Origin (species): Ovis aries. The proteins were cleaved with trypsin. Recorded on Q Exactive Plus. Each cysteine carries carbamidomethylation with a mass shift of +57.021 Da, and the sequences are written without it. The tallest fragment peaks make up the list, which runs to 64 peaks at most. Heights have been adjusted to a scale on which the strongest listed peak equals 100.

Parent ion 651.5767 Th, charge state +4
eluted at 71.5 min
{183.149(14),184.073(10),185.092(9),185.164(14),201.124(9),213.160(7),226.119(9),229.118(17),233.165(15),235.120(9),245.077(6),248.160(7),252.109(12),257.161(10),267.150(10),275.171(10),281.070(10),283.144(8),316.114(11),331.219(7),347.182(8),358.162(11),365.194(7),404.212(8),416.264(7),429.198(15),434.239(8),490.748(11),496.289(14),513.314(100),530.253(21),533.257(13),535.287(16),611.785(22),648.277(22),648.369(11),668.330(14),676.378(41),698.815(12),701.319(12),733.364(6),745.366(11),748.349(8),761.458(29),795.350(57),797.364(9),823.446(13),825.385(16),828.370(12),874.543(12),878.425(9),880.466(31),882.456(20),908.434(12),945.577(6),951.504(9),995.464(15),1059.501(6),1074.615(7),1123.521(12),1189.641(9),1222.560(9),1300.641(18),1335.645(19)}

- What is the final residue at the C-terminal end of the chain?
  It is arginine (R).

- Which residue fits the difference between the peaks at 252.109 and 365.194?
  That is a gap of 113.085, so it matches leucine or isoleucine (L/I) (residue mass 113.084).

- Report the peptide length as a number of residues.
  22 residues long.

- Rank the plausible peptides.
  HNLFSPEPHYIPGYAGFYPQLR
Certainty: 99%

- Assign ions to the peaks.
  513.31 y4
676.38 y5
880.47 y7
611.79 b10++
530.25 b9++
1335.65 b11
825.39 b7
668.33 b11++
496.29 y4-NH3
823.45 y6
252.11 b2
745.37 b13++
257.16 y4++
951.50 y8
1222.56 b10
347.18 b3-H2O
365.19 b3
416.26 y3
1059.50 b9

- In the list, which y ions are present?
  y3, y4, y5, y6, y7 and y8.